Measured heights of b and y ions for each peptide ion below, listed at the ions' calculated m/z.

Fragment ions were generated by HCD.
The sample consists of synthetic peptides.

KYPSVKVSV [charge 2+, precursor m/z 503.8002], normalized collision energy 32
118.086	337	y1
205.118	999	y2
304.187	48	y3
352.211	72	b6²⁺
401.745	120	b7²⁺
445.261	84	b8²⁺
575.319	253	b5
703.414	193	b6
802.482	325	b7
878.498	301	y8
889.514	60	b8

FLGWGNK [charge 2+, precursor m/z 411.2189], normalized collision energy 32
147.113	150	y1
261.160	300	b2
318.181	490	b3
504.261	150	b4
561.282	999	b5
674.362	250	y6

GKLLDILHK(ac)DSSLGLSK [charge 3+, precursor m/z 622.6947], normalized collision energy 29
147.113	110	y1
186.124	539	b2
234.145	210	y2
299.208	220	b3
347.229	50	y3
404.250	90	y4
412.292	80	b4
445.777	30	b8²⁺
488.769	20	y9²⁺
517.334	30	y5
527.319	80	b5
530.829	10	b9²⁺
557.299	250	y10²⁺
604.366	40	y6
613.841	140	y11²⁺
640.403	30	b6
670.383	180	y12²⁺
675.375	10	b12²⁺
691.398	110	y7
727.896	410	y13²⁺
753.487	50	b7
760.428	40	b14²⁺
784.438	699	y14²⁺
806.425	170	y8
816.970	10	b15²⁺
840.980	999	y15²⁺
860.486	10	b16²⁺
890.546	20	b8
976.531	190	y9
1113.590	160	y10
1226.674	60	y11

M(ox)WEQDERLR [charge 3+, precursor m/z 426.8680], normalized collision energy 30
175.119	180	y1
222.656	80	y3²⁺
287.177	999	y4²⁺
288.203	60	y2
334.122	30	b2
344.690	40	y5²⁺
408.720	200	y6²⁺
444.304	20	y3
463.165	20	b3
473.241	579	y7²⁺
566.281	190	y8²⁺

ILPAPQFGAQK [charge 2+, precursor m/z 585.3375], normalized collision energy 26
227.175	120	b2
388.208	310	y7²⁺
423.727	20	y8²⁺
472.253	999	y9²⁺
528.795	50	y10²⁺
550.298	20	y5
775.410	280	y7
846.447	30	y8
943.500	340	y9

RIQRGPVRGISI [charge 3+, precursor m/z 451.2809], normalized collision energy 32
132.102	500	y1
219.134	375	y2
277.680	375	b4²⁺
398.251	375	b3
404.251	125	b7²⁺
541.825	375	y10²⁺
545.341	999	y5
598.367	250	y11²⁺
741.462	250	y7
798.483	375	y8

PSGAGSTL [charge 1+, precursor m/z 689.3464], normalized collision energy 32
185.092	250	b2
233.150	240	y2
242.114	809	b3
313.151	999	b4
320.182	50	y3
370.172	480	b5
377.203	40	y4
448.240	70	y5
457.204	470	b6
505.262	220	y6
558.252	250	b7
592.294	230	y7

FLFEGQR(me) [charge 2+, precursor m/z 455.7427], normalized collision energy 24
189.135	20	y1
261.160	290	b2
325.666	100	y5²⁺
374.215	160	y3
382.208	20	y6²⁺
408.228	30	b3
503.257	210	y4
650.326	999	y5
763.410	80	y6